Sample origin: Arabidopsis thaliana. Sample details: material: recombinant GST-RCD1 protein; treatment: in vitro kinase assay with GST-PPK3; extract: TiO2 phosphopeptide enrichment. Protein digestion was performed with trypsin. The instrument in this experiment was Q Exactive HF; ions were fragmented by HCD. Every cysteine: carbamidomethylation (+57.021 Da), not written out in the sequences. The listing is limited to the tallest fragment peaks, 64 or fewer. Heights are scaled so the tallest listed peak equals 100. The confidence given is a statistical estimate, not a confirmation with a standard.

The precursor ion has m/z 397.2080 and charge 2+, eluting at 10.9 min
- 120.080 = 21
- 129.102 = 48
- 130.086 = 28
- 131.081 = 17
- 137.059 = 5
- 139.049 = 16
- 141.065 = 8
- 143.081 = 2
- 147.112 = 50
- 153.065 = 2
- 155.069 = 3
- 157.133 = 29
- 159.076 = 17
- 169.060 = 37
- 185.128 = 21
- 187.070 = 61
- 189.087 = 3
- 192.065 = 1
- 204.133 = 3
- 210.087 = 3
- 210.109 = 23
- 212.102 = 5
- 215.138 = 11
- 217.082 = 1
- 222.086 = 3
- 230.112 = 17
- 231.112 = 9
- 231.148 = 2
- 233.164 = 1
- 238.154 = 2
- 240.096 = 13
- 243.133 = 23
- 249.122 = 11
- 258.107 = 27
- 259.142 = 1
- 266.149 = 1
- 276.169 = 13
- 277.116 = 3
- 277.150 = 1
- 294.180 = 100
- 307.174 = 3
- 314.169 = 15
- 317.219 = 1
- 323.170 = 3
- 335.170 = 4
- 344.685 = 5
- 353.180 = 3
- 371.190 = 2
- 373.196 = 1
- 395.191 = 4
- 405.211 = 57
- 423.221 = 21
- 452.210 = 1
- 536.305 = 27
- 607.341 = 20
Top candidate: [Formyl]-SAAIEFK (80%); else S[Formyl]AAIEFK (5%)
Positional isomers that this scan does not fully resolve.
Annotation, assuming the first:
- 120.080 = 21 <immonium F>
- 129.102 = 48 <y1-H2O>
- 130.086 = 28 <y1-NH3>
- 131.081 = 17 <unassigned>
- 137.059 = 5 <unassigned>
- 139.049 = 16 <unassigned>
- 141.065 = 8 <unassigned>
- 143.081 = 2 <internal AA>
- 147.112 = 50 <y1>
- 153.065 = 2 <unassigned>
- 155.069 = 3 <unassigned>
- 157.133 = 29 <internal AI-CO>
- 159.076 = 17 <a2>
- 169.060 = 37 <b2-H2O>
- 185.128 = 21 <internal AI>
- 187.070 = 61 <b2>
- 189.087 = 3 <unassigned>
- 192.065 = 1 <unassigned>
- 204.133 = 3 <unassigned>
- 210.087 = 3 <unassigned>
- 210.109 = 23 <unassigned>
- 212.102 = 5 <unassigned>
- 215.138 = 11 <internal IE-CO>
- 217.082 = 1 <unassigned>
- 222.086 = 3 <unassigned>
- 230.112 = 17 <a3>
- 231.112 = 9 <unassigned>
- 231.148 = 2 <unassigned>
- 233.164 = 1 <unassigned>
- 238.154 = 2 <unassigned>
- 240.096 = 13 <b3-H2O>
- 243.133 = 23 <internal IE>
- 249.122 = 11 <internal EF-CO>
- 258.107 = 27 <b3>
- 259.142 = 1 <unassigned>
- 266.149 = 1 <unassigned>
- 276.169 = 13 <y2-H2O>
- 277.116 = 3 <internal EF>
- 277.150 = 1 <y2-NH3>
- 294.180 = 100 <y2>
- 307.174 = 3 <unassigned>
- 314.169 = 15 <internal AIE>
- 317.219 = 1 <unassigned>
- 323.170 = 3 <unassigned>
- 335.170 = 4 <unassigned>
- 344.685 = 5 <unassigned>
- 353.180 = 3 <b4-H2O>
- 371.190 = 2 <b4>
- 373.196 = 1 <unassigned>
- 395.191 = 4 <unassigned>
- 405.211 = 57 <y3-H2O>
- 423.221 = 21 <y3>
- 452.210 = 1 <unassigned>
- 536.305 = 27 <y4>
- 607.341 = 20 <y5>